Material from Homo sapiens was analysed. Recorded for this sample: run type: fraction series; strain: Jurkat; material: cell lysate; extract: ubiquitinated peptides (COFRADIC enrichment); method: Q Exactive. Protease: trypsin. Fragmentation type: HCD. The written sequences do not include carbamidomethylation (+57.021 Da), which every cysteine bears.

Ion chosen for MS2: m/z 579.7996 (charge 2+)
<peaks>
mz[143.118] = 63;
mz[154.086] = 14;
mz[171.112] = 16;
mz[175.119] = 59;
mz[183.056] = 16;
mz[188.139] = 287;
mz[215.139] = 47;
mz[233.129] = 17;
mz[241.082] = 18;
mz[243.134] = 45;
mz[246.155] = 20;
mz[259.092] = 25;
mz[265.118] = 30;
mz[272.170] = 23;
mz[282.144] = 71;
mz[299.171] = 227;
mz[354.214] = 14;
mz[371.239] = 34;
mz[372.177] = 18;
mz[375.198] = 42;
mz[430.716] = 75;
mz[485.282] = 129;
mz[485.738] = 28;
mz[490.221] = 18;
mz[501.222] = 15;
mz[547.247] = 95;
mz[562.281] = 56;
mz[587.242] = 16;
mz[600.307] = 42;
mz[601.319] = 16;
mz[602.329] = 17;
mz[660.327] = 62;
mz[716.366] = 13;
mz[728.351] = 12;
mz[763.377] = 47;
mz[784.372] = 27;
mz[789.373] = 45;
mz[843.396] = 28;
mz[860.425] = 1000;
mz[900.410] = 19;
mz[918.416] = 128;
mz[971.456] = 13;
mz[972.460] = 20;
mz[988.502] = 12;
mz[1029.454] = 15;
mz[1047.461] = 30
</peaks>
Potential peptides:
1) (+42.01)-KQPYDNPVR, 0.99
Formula: C51H79N15O16 | Calculated monoisotopic mass: 1157.5829 Da | Source protein: Transmembrane 9 superfamily member 4 (TM9SF4, Q92544) | Location: 474-482 | Measured neutral mass: 1157.585 Da
Identified fragments:
<peaks>
mz[143.118] = 63 = a1;
mz[154.086] = 14 = ?;
mz[171.112] = 16 = b1;
mz[175.119] = 59 = y1;
mz[183.056] = 16 = ?;
mz[188.139] = 287 = ?;
mz[215.139] = 47 = ?;
mz[233.129] = 17 = ?;
mz[241.082] = 18 = ?;
mz[243.134] = 45 = ?;
mz[246.155] = 20 = ?;
mz[259.092] = 25 = ?;
mz[265.118] = 30 = ?;
mz[272.170] = 23 = ?;
mz[282.144] = 71 = b2-NH3;
mz[299.171] = 227 = b2;
mz[354.214] = 14 = y3-NH3;
mz[371.239] = 34 = y3;
mz[372.177] = 18 = ?;
mz[375.198] = 42 = ?;
mz[430.716] = 75 = y7²⁺;
mz[485.282] = 129 = y4;
mz[485.738] = 28 = y8-H2O²⁺;
mz[490.221] = 18 = ?;
mz[501.222] = 15 = ?;
mz[547.247] = 95 = ?;
mz[562.281] = 56 = ?;
mz[587.242] = 16 = internal-PYDNP;
mz[600.307] = 42 = y5;
mz[601.319] = 16 = ?;
mz[602.329] = 17 = ?;
mz[660.327] = 62 = ?;
mz[716.366] = 13 = ?;
mz[728.351] = 12 = ?;
mz[763.377] = 47 = y6;
mz[784.372] = 27 = ?;
mz[789.373] = 45 = ?;
mz[843.396] = 28 = y7-NH3;
mz[860.425] = 1000 = y7;
mz[900.410] = 19 = ?;
mz[918.416] = 128 = ?;
mz[971.456] = 13 = y8-NH3;
mz[972.460] = 20 = ?;
mz[988.502] = 12 = ?;
mz[1029.454] = 15 = ?;
mz[1047.461] = 30 = ?
</peaks>